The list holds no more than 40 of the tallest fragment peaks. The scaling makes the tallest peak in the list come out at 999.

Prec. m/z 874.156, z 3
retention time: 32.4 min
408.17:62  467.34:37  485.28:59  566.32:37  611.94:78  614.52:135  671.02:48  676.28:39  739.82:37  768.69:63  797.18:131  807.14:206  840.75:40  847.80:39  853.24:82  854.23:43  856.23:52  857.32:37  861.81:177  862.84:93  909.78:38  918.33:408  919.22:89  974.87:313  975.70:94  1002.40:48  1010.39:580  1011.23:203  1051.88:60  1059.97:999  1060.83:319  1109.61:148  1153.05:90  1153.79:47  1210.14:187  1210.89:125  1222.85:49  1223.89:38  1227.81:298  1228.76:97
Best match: TTNSVVAIIENQKPVVLENPNGKR
Reliability: very high
Other possibilities: nothing close
Elemental formula: C113H194N34O37 | Monoisotopic mass: 2619.4344 Da | Matched intensity: 62% | Protein's organism: Mesomycoplasma hyopneumoniae | Measured neutral mass: 2619.446 Da | Peptide ends: one end was not made by the enzyme
Assignments:
y11 1222.85
y11^2 611.94
y12^2 676.28
y14^2 797.18
y15^2 861.81
y16^2 918.33
y17^2 974.87
y18^2 1010.39
y19^2 1059.97
y20^2 1109.61
y21^2 1153.05
y22^2 1210.14
y22^3 807.14
y23^3 840.75
b16^2 847.80
b5-H2O 485.28

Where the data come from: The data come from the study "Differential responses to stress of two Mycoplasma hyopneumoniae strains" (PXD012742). The study covers Mesomycoplasma hyopneumoniae J and Mesomycoplasma hyopneumoniae 7448. Experimental condition: strain: 7448; treatment: control (no stress). Digested with trypsin. Instrument used: LTQ Orbitrap Elite. Fragmentation used: CID. Expect fragment mass errors of up to 0.5 m/z.